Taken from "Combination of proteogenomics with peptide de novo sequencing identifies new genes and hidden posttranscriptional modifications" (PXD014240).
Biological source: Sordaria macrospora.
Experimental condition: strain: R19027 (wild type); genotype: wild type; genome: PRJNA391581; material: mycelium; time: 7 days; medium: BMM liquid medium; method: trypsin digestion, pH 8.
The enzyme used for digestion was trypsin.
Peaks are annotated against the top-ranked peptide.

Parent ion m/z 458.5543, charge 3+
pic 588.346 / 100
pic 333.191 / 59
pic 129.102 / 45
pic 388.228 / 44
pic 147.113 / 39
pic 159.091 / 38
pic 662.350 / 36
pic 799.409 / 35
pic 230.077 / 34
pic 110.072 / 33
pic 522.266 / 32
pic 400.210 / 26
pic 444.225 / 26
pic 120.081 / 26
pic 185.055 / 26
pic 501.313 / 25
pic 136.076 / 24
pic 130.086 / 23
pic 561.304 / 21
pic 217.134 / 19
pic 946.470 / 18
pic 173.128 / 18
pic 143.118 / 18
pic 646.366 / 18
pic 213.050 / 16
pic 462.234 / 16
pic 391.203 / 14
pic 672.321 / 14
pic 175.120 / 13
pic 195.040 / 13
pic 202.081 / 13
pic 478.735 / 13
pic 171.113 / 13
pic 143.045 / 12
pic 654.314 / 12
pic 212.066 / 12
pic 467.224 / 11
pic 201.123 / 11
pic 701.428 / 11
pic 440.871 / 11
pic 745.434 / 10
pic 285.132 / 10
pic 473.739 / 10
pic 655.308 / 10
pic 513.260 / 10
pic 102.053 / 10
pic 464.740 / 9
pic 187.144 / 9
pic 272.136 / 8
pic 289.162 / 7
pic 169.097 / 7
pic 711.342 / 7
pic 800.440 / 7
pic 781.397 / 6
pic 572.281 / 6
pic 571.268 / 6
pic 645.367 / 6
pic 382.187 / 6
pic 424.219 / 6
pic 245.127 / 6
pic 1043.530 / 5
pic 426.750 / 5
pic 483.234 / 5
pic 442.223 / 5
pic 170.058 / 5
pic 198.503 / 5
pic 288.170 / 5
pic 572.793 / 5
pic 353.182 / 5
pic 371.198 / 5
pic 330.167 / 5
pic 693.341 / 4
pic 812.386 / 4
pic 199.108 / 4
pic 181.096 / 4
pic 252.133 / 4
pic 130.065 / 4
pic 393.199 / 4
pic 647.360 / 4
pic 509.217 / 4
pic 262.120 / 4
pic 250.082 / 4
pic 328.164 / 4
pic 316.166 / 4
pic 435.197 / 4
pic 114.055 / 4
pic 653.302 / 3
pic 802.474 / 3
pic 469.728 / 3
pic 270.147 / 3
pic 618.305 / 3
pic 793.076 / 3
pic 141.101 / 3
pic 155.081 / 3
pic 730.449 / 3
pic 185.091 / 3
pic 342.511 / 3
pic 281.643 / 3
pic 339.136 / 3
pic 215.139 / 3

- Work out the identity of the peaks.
  110.072: H immonium, 120.081: F immonium, 129.102: y1-H2O, 130.086: y1-NH3, 147.113: y1, 159.091: W immonium, 171.113: TP-CO internal, 173.128: TV-CO internal, 181.096: TP-H2O internal, 199.108: TP internal, 201.123: TV internal, 202.081: a2, 212.066: b2-H2O, 213.050: b2-NH3, 217.134: PF-CO internal, 230.077: b2, 245.127: PF internal, 285.132: FH internal, 316.166: y2-NH3, 330.167: TVE internal, 333.191: y2, 382.187: PFH internal, 391.203: y6-H2O++, 400.210: y6++, 444.225: y3-H2O, 462.234: y3, 464.740: y7-H2O++, 467.224: HTVE internal, 473.739: y7++, 483.234: TPFH internal, 513.260: y8-H2O++, 522.266: y8++, 561.304: y4, 572.793: y9++, 662.350: y5, 711.342: PFHTVE internal, 781.397: y6-H2O, 799.409: y6, 946.470: y7, 1043.530: y8

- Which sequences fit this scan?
  DNTPFHTVEWK - 0.99

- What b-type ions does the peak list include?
  b2.

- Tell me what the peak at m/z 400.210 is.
  Identity of m/z 400.210: y6++ - the last 6 residues (HTVEWK), charge 2+.

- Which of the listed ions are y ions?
  y1, y2, y3, y4, y5, y6, y7, y8 and y9.